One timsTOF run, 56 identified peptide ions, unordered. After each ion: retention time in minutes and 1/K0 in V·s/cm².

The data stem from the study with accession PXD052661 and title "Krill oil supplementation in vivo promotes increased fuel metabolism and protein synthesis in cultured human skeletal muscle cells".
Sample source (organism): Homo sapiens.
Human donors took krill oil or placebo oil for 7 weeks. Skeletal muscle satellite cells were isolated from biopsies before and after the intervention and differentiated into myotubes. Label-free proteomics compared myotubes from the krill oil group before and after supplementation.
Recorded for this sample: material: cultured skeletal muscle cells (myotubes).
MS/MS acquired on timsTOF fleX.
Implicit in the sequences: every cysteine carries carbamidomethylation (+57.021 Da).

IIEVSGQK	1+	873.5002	10.6	1.244
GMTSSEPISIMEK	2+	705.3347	26.0	0.891
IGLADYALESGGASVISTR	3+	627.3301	39.3	0.866
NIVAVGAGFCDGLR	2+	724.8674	32.0	0.960
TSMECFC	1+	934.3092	19.9	1.243
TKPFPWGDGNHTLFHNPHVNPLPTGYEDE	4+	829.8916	33.8	0.916
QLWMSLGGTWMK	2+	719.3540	45.1	0.897
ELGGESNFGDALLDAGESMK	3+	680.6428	41.9	0.862
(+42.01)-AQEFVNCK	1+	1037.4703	21.6	1.272
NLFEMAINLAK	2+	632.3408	49.5	0.878
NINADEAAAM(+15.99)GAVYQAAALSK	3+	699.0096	33.7	0.882
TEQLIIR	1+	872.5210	17.6	1.245
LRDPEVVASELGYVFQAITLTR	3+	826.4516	58.7	0.885
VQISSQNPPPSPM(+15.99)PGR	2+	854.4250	20.5	0.968
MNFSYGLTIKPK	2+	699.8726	27.0	0.938
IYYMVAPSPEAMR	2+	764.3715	30.9	0.938
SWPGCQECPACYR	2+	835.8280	19.0	0.928
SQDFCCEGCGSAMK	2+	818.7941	12.9	0.934
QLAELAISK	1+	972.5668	21.6	1.276
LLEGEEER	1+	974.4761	10.2	1.271
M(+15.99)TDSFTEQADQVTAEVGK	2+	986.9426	27.8	1.034
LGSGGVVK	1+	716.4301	20.7	1.102
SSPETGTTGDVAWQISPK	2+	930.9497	26.5	1.004
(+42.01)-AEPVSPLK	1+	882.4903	23.3	1.246
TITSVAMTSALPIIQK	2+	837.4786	40.5	1.041
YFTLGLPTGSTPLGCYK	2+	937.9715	44.3	1.020
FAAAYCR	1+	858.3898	11.1	1.229
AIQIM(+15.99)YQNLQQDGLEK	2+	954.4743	28.9	1.030
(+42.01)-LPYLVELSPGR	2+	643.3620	37.8	0.878
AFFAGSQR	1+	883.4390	13.7	1.247
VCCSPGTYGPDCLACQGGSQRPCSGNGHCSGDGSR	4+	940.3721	15.5	0.920
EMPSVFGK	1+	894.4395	22.7	1.253
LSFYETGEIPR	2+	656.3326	29.1	0.875
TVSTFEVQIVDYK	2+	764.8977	33.9	0.915
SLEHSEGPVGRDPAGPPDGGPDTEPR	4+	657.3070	14.7	0.881
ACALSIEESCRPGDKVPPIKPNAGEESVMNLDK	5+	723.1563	28.6	0.886
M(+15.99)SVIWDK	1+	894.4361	17.3	1.239
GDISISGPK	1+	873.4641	14.1	1.238
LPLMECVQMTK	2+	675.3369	30.5	0.894
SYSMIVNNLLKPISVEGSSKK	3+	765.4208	37.4	0.942
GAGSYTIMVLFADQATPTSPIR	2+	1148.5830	52.0	1.137
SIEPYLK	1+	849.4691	17.7	1.215
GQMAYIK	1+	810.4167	12.0	1.186
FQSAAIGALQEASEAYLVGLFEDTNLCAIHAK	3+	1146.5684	61.6	1.189
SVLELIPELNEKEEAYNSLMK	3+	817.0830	46.5	0.863
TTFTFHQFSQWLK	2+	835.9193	39.2	1.017
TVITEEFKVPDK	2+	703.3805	24.4	0.917
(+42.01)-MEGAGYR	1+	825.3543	15.3	1.161
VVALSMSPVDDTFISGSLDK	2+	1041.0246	46.2	1.083
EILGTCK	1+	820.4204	10.6	1.189
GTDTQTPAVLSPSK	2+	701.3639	17.2	0.877
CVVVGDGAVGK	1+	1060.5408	13.7	1.274
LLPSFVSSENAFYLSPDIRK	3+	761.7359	43.1	0.888
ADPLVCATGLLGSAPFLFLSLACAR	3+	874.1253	65.4	0.999
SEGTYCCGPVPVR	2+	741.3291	17.0	0.891
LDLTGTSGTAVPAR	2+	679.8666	22.3	0.885